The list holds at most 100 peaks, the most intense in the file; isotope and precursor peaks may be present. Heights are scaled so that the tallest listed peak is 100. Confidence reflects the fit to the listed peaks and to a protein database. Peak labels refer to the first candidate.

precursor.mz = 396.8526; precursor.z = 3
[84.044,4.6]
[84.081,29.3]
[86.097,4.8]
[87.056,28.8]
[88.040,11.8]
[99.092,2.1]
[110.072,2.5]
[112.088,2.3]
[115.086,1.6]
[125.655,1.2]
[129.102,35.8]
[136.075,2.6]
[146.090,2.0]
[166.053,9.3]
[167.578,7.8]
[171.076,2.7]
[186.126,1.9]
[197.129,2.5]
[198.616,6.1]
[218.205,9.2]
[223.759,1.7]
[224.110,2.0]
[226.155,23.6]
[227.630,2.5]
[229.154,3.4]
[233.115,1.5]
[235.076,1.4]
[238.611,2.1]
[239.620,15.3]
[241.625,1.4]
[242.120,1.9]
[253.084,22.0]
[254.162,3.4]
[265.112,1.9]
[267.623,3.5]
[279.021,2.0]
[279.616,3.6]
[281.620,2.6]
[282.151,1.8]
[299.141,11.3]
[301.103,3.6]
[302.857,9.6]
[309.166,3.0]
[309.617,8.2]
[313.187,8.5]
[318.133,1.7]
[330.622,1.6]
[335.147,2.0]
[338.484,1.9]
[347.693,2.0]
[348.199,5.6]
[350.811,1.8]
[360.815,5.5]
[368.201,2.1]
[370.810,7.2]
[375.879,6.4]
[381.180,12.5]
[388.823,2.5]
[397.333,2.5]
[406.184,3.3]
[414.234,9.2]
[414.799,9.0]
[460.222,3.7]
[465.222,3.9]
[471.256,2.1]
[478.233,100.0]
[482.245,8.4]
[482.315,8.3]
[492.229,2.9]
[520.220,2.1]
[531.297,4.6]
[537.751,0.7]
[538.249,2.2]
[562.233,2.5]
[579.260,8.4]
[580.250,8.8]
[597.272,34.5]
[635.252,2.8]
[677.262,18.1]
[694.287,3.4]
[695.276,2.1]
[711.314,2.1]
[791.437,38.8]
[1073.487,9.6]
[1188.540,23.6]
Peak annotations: Imm-K-NH3 (84.08), a1 (87.06), Imm-D (88.04), Imm-R-NH3 (112.09), y1 (166.05), b4-NH3++ (233.12), y2-H2O (235.08), y4++ (239.62), b4++ (241.63), y2 (253.08), PKS internal (313.19), b3 (368.20), y3 (381.18), y4-CH4SO (414.23), y4-H2O (460.22), b4-NH3 (465.22), y4 (478.23), b4 (482.25), y9++ (537.75), b5-NH3 (579.26), PRNND internal (597.27), b6-NH3 (694.29), b6 (711.31), prec (1188.54)
Candidates:
1. NPRNNDPKSM[Oxidation]	good, 95%
Modifications: oxidation on M10; Formula: C46H77N17O18S; Theoretical neutral mass: 1187.5353 Da; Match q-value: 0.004; From protein: Gamma-interferon-inducible protein 16 (IFI16, Q16666)

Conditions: Source organism: Homo sapiens. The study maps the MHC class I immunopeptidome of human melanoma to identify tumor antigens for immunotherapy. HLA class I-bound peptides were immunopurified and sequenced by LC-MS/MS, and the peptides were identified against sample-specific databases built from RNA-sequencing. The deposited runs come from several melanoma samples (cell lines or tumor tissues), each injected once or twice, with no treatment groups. No digest: the peptides were measured without adding a protease. The spectra were recorded on orbitrap.